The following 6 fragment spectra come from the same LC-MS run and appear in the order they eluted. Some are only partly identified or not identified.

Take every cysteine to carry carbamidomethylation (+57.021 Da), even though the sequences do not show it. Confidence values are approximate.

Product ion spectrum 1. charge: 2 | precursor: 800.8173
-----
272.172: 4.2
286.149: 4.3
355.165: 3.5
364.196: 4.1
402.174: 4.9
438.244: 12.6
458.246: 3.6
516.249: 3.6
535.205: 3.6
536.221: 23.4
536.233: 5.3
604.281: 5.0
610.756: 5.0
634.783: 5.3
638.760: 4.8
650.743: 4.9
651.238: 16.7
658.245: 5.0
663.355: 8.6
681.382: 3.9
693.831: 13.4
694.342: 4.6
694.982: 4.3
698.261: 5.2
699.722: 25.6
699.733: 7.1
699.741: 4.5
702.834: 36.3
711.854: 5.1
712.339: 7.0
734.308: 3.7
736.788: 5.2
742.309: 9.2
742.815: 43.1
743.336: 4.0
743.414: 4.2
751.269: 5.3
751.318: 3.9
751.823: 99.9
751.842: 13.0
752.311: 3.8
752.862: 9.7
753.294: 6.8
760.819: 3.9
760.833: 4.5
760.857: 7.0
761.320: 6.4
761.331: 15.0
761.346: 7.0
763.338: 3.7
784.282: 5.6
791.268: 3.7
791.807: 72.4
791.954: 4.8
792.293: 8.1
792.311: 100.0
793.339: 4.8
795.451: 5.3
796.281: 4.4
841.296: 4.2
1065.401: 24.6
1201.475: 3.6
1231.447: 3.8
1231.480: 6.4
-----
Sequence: ERDGQSS(+79.97)PQPS(+79.97)PR
Certainty: 0.75
Also possible: ERDGQS(+79.97)SPQPS(+79.97)PR, 0.15
Annotated peaks for the first candidate: y2 at 272.172, b2 at 286.149, y4-H3PO4 at 438.244, y4 at 536.221, y11 2+ at 658.245, y6-H3PO4 at 663.355, b7-H3PO4 at 742.309, y6-H2O at 743.336, parent-H3PO4 2+ at 751.823, y6 at 761.331, parent-H2O 2+ at 791.807, parent-NH3 2+ at 792.293, parent-H2O 2+ isotope at 792.311, b9 at 1065.401, b11-H3PO4 at 1231.480

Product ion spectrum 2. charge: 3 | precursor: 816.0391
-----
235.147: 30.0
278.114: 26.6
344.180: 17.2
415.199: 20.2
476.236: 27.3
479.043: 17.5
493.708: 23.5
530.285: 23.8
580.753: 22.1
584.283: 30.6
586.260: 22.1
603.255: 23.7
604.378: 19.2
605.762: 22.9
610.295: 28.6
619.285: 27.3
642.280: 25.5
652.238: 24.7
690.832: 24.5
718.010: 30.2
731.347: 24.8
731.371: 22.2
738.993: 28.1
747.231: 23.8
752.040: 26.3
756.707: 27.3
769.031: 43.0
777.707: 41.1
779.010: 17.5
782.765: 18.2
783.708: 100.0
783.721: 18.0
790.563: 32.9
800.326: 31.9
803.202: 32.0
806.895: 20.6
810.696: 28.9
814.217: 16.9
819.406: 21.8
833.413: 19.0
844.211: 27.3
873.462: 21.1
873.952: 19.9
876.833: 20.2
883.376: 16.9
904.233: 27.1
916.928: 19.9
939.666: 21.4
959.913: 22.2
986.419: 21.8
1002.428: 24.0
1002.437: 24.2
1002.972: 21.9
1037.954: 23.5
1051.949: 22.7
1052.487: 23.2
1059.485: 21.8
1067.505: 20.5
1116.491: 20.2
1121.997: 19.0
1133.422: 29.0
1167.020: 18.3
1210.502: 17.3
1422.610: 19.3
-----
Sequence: ITEVSCKS(+79.97)PQPDPVKT(+79.97)PTSSK
Certainty: 0.50
Also possible: ITEVSCKSPQPDPVKT(+79.97)PTSS(+79.97)K, 0.05; ITEVSCKS(+79.97)PQPDPVKTPTSS(+79.97)K, 0.05; ITEVSCKSPQPDPVKT(+79.97)PTS(+79.97)SK, 0.05
Annotated peaks for the first candidate: b3 at 344.180, b5 at 530.285, b10 2+ at 605.762, y11-NH3 2+ at 610.295, y13 2+ at 731.347, y17 2+ at 1002.428, y18-H3PO4 2+ at 1002.972, y18 2+ at 1051.949, y19-H3PO4 2+ at 1067.505, y19 2+ at 1116.491, y20 2+ at 1167.020, b10 at 1210.502, b12 at 1422.610

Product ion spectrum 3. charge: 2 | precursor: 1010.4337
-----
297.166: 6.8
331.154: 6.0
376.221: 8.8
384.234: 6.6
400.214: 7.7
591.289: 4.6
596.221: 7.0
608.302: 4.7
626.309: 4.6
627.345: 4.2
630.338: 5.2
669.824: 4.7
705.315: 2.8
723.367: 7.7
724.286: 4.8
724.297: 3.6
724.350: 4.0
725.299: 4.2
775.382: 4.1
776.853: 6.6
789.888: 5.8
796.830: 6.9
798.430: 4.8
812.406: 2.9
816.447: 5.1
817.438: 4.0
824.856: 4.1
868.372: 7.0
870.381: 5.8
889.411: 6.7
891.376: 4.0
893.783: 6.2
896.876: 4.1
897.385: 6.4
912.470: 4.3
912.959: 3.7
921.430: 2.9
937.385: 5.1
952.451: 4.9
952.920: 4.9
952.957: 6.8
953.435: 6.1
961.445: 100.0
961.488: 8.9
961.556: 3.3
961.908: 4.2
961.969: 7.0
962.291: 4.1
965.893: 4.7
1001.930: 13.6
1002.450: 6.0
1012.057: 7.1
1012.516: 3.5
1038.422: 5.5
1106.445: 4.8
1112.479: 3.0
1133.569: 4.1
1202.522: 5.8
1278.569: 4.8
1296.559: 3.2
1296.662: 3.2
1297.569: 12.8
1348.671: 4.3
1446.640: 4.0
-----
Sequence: VETVS(+79.97)QPSES(+79.97)PKDTIDK
Certainty: 0.65
Also possible: VET(+79.97)VSQPSES(+79.97)PKDTIDK, 0.30
Annotated peaks for the first candidate: y5 at 591.289, b5 at 596.221, b6-H3PO4 at 626.309, b7-H3PO4 at 723.367, b6 at 724.297, y7-H2O at 798.430, y7 at 816.447, b16 2+ at 937.385, parent-H3PO4 2+ at 961.445, parent-NH3 2+ at 1001.930, b10-H3PO4 at 1106.445, y9 at 1112.479, y11-H2O at 1278.569, y11 at 1296.559, b13-H3PO4 at 1446.640

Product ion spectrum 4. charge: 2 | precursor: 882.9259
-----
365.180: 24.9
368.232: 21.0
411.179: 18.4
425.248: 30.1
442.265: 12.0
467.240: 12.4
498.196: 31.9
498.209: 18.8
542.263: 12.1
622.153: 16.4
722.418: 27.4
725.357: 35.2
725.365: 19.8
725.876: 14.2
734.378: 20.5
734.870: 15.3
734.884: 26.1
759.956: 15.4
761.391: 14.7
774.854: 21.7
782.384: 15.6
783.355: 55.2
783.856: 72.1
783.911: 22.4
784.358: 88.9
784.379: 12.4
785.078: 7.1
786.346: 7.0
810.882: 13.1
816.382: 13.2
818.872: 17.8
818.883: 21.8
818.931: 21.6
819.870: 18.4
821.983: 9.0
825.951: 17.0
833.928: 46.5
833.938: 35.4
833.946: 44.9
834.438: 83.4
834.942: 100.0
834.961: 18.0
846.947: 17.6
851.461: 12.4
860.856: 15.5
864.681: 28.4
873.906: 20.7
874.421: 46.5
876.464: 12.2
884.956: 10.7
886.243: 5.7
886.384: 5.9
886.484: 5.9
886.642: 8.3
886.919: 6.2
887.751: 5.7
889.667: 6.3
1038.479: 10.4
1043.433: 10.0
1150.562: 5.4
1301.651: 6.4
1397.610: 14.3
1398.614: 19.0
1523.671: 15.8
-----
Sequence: KAPAGPSLEETSVS(+79.97)SPK
Certainty: 0.40
Also possible: KAPAGPSLEETSVSS(+79.97)PK, 0.25; KAPAGPSLEETS(+79.97)VSSPK, 0.15; KAPAGPSLEET(+79.97)SVSSPK, 0.10
Annotated peaks for the first candidate: b4 at 368.232, b5 at 425.248, y4 at 498.196, b8 at 722.418, y15-H3PO4 2+ at 734.378, y15-H3PO4 2+ isotope at 734.884, y15-NH3 2+ at 774.854, y15 2+ at 783.355, y15 2+ isotope at 783.856, y15 2+ 2nd isotope at 784.358, y16 2+ at 818.872, parent-H3PO4 2+ at 833.938, b9-NH3 at 834.438, b9 at 851.461, parent-H2O 2+ at 873.906, parent-NH3 2+ at 874.421, y9 at 1043.433, b12-H2O at 1150.562, y13 at 1397.610, y13 isotope at 1398.614

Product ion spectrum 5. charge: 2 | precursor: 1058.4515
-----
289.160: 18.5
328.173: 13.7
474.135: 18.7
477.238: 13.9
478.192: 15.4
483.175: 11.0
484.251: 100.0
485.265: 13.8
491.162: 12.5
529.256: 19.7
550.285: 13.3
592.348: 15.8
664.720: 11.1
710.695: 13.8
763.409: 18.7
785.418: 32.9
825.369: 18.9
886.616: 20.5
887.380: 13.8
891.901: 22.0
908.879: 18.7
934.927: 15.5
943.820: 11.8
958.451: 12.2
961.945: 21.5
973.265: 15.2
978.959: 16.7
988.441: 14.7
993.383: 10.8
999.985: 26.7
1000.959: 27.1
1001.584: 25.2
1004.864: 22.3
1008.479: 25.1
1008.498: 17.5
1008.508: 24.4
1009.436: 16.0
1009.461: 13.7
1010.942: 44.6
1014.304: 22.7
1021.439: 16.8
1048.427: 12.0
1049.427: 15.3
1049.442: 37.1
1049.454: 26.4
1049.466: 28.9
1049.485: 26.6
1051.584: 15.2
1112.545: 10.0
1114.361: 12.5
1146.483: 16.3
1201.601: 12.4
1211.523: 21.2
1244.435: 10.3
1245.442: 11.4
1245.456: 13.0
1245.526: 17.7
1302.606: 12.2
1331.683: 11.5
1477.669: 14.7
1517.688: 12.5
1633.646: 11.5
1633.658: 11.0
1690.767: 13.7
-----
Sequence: SCSSS(+79.97)PTQSEISTSLPPDR
Certainty: 0.45
Also possible: S(+79.97)CSSSPTQSEISTSLPPDR, 0.20; SCSS(+79.97)SPTQSEISTSLPPDR, 0.15; SCS(+79.97)SSPTQSEISTSLPPDR, 0.05
Annotated peaks for the first candidate: y4 at 484.251, b5-H3PO4 at 491.162, y7 at 785.418, y17 2+ at 934.927, parent-H3PO4 2+ at 1009.461, parent-H2O 2+ at 1049.442, b10-NH3 at 1114.361, b11-H3PO4 at 1146.483, y11 at 1201.601, b11 at 1244.435, b11 isotope at 1245.442

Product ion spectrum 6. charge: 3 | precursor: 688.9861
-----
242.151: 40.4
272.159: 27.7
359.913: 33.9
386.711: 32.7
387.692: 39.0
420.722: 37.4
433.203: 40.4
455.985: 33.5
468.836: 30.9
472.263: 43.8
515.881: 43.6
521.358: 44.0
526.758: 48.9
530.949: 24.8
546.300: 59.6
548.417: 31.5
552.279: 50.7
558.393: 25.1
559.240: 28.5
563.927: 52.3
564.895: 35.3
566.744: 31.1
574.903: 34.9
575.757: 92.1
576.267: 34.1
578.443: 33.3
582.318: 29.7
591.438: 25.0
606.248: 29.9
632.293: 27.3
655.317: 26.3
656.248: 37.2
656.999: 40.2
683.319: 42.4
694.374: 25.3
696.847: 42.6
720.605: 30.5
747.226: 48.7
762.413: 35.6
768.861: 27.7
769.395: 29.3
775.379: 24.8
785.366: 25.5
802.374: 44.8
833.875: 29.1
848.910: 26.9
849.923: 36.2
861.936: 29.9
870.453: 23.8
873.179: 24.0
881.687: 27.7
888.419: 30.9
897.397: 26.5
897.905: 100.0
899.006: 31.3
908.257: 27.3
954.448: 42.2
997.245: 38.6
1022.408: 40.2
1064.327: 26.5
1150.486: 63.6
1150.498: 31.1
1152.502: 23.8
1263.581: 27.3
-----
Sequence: ASIQECILPDS(+79.97)PLYHNK
Certainty: 0.65
Also possible: ASIQECILPDSPLY(+79.97)HNK, 0.20
Annotated peaks for the first candidate: b3 at 272.159, y7-H3PO4 2+ at 420.722, y9-H3PO4 2+ at 526.758, y9-H2O 2+ at 566.744, y9 2+ at 575.757, y10 2+ at 632.293, parent-NH3 3+ at 683.319, y12 2+ at 768.861, b7 at 802.374, y14 2+ at 897.397, y9 at 1150.498, y10 at 1263.581

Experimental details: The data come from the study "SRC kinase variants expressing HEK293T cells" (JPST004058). Sample origin: Homo sapiens. For digestion, trypsin was used.